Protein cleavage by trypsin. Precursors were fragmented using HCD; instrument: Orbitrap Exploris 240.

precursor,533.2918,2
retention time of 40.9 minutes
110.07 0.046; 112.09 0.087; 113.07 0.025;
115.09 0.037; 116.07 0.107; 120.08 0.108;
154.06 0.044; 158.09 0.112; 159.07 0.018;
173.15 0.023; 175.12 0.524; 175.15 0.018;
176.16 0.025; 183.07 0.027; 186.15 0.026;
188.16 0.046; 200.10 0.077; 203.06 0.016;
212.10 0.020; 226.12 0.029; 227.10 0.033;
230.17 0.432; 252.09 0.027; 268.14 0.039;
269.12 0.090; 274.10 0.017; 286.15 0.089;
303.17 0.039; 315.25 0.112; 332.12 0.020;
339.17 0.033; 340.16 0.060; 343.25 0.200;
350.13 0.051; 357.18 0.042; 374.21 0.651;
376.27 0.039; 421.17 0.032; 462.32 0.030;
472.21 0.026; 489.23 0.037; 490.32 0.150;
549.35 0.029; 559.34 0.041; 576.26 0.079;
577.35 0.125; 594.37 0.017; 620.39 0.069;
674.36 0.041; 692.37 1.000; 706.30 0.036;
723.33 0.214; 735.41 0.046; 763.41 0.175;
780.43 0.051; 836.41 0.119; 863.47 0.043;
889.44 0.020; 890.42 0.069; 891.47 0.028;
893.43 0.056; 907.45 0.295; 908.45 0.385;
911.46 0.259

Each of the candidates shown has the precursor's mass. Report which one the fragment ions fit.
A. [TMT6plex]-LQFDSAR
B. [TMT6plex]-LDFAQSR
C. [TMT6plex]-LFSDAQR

Answer: C

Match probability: 99%
Ion assignments: 175.12 [y1], 303.17 [y2], 374.21 [y3], 489.23 [y4], 576.26 [y5], 723.33 [y6], 343.25 [b1], 490.32 [b2], 577.35 [b3], 692.37 [b4], 763.41 [b5], 891.47 [b6], 158.09 [y1-NH3], 286.15 [y2-NH3], 357.18 [y3-NH3], 472.21 [y4-NH3], 706.30 [y6-NH3], 559.34 [b3-H2O], 674.36 [b4-H2O], 315.25 [a1], 462.32 [a2], 549.35 [a3], 735.41 [a5], 863.47 [a6], 200.10 [internal AQ], 203.06 [internal SD], 274.10 [internal SDA], 332.12 [internal FSD-H2O], 350.13 [internal FSD], 421.17 [internal FSDA], 112.09 [immonium R-NH3], 120.08 [immonium F], 230.17 [tag ion]